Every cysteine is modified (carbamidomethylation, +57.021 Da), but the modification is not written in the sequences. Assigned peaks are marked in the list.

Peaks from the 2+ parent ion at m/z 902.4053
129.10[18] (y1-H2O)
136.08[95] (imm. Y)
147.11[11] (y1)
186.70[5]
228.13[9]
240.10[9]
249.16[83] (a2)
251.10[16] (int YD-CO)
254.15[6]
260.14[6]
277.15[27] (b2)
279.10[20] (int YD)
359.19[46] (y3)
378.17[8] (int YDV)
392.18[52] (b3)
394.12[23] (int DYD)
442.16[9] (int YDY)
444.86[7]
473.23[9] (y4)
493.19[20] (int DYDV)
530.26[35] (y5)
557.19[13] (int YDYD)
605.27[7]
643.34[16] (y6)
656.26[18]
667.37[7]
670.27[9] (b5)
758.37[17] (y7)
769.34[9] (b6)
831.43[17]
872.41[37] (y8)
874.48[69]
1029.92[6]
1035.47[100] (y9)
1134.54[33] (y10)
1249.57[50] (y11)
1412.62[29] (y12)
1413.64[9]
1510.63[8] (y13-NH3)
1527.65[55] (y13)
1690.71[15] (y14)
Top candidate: IYDYDVYNDLGNPDK, probability 99%
Modified residues: none
Chemical formula: C81H114N18O29
Monoisotopic mass: 1802.7999 Da
Mass error: -2.1 ppm
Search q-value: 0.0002
Observed mass: 1802.796 Da
Residues the ladder does not order: P13-D14

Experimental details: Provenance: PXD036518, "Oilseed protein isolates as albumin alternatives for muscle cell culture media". Sample details: organism: Glycine max; material: soybean protein isolate; extract: alkaline extraction, acid precipitation, soluble at pH 7.2, ultrafiltration 3 kDa. enzyme=trypsin. Fragmentation by HCD; spectra measured on Orbitrap Exploris 480.